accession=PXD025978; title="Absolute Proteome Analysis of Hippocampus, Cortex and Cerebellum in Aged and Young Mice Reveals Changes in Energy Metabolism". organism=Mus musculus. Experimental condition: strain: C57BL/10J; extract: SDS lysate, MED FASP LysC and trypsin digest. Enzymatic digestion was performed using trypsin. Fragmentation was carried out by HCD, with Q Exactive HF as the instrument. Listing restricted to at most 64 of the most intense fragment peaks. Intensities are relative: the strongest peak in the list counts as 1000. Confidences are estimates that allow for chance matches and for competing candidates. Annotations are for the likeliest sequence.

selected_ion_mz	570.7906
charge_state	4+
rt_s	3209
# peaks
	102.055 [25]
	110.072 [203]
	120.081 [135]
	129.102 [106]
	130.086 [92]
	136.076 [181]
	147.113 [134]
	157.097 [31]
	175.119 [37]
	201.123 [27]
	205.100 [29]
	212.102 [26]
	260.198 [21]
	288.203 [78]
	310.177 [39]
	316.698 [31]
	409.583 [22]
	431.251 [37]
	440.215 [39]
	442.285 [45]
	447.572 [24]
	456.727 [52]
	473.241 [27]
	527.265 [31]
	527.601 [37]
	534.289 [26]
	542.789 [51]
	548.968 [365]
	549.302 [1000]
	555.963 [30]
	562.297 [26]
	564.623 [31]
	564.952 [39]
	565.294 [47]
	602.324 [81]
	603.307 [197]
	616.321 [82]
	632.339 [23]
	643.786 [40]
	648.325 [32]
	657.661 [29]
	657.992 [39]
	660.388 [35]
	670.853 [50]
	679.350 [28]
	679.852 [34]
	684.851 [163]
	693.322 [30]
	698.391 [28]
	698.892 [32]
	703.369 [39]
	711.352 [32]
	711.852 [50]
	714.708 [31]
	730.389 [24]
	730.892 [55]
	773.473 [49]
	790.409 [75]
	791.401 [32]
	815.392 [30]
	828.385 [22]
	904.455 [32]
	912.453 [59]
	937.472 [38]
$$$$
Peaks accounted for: y1 +K (147.113) | y2 +Y (310.177) | y3 +Y (473.241) | y6 +NLD (815.392) | y7 +P (912.453) | y7^2+ (456.727) | b9^2+ (542.789) | b10^2+ +F (616.321) | b11^2+ +H (684.851) | b13^2+ +PN (790.409) | b13^3+ (527.265) | b15^2+ +LD (904.455) | b15^3+ (603.307) | b16^3+ +Y (657.661) | y1-H2O (129.102) | y1-NH3 (130.086) | int PNLD (440.215) | immonium H (110.072) | immonium F (120.081) | immonium Y (136.076) | b13^3+ M+1 (527.601) | b16^3+ M+1 (657.992)
Sequences that fit:
  RNPRPATYQFHPNLDYYK, probability 0.99
Modified residues: none | Elemental formula: C105H150N30O28 | Mass error: +4.3 ppm | Source protein: TBC1 domain family member 5 (Tbc1d5, Q80XQ2) | Residues: 416-433 | Protein's organism: Mus musculus | Precursor neutral mass: 2279.133 Da | Stretches of unproven order: R1-Q9, L14-D15
Looks chimeric with: LYRQVLFSADDRVK [z=3] - y5 (632.339) | b5 (660.388) | b6 (773.473) | y8 (937.472)